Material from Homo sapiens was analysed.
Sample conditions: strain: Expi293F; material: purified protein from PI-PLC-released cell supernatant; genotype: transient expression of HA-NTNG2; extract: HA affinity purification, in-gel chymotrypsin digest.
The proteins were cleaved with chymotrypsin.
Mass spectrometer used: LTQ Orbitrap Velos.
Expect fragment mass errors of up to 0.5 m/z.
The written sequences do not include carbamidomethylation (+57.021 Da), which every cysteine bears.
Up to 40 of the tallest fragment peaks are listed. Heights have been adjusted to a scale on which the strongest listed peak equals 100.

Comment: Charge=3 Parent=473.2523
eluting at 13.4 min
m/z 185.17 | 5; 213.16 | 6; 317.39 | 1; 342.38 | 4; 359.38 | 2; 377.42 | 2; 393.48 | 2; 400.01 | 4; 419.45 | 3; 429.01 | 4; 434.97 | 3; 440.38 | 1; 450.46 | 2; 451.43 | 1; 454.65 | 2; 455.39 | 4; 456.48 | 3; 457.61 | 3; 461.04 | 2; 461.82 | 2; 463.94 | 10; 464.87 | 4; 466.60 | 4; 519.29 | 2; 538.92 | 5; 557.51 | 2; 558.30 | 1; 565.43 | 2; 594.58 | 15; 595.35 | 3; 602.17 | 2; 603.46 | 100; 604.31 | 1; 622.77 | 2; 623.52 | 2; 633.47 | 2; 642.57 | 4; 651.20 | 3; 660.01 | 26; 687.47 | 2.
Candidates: {"VLEKSLDNGRTW": "firm, 99%"}
PTMs: none | Calculated mass: 1416.7361 Da | Error: -0.7 ppm | Share of listed intensity explained: 64% | Bond coverage: 5 of 11 | Protein: Netrin-G2 (NTNG2, Q96CW9) | Species: Homo sapiens | Peptide ends: one end was not made by the enzyme | Order taken from the database: K4-D7, G9-W12
Explained peaks: [(213.16, "b2"), (342.38, "b3"), (519.29, "y4"), (538.92, "y9(2+)"), (594.58, "y10-H2O(2+)"), (603.46, "y10(2+)"), (633.47, "y5"), (660.01, "y11(2+)")]